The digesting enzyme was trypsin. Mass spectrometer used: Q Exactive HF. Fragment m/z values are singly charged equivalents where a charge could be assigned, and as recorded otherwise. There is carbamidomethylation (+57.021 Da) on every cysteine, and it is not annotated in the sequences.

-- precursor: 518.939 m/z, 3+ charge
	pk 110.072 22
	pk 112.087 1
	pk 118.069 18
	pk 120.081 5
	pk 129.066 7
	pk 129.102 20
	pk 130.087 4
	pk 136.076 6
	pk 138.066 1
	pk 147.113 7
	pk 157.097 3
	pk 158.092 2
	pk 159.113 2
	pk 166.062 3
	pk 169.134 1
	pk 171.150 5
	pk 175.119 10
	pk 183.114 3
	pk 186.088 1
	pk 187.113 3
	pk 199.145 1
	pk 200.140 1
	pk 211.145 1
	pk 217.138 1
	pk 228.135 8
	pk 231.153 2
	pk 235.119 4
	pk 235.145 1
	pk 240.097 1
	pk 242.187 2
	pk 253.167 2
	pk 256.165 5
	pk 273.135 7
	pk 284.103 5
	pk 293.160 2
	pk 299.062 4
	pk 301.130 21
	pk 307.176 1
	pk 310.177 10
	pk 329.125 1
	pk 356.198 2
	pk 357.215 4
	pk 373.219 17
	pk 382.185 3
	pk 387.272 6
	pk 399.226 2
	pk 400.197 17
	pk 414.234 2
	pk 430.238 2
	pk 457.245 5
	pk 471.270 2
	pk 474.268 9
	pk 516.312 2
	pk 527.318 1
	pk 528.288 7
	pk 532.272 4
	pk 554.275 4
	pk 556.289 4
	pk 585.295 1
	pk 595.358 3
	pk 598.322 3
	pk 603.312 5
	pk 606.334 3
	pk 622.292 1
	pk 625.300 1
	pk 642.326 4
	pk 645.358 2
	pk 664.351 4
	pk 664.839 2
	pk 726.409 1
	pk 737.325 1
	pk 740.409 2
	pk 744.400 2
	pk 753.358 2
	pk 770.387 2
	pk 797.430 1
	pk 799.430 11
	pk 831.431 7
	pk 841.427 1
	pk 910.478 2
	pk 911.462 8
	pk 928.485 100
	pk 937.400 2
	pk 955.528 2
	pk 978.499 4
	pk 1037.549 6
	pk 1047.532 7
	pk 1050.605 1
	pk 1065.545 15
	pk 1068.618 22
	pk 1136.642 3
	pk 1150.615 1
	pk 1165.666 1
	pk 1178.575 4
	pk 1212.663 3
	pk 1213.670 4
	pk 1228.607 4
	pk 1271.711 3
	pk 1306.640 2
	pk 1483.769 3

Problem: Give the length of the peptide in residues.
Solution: Its length is 14 residues.

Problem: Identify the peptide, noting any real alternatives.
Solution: AGVVYHPSNNELVR
Conf.: 0.99

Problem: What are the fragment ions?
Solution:
  110.072 Imm-H
  112.087 Imm-R-17
  129.066 b2
  136.076 Imm-Y
  158.092 y1-17
  175.119 y1
  200.140 a3
  228.135 b3
  256.165 int GVV
  387.272 y3
  400.197 int VYH
  516.312 y4
  744.400 y6
  831.431 y7
  910.478 y8-18
  911.462 y8-17
  928.485 y8
  1047.532 y9-18
  1065.545 y9
  1228.607 y10
  1483.769 y13

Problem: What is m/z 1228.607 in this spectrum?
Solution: At m/z 1228.607 the ion is y10, which denotes the last 10 residues (YHPSNNELVR), charge 1+.

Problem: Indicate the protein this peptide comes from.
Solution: Small ribosomal subunit protein eS8A (RPS8A, P0CX39), residues 79 to 92.

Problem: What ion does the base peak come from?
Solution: Assignment for m/z 928.485: y8, i.e. the last 8 residues (PSNNELVR), charge 1+.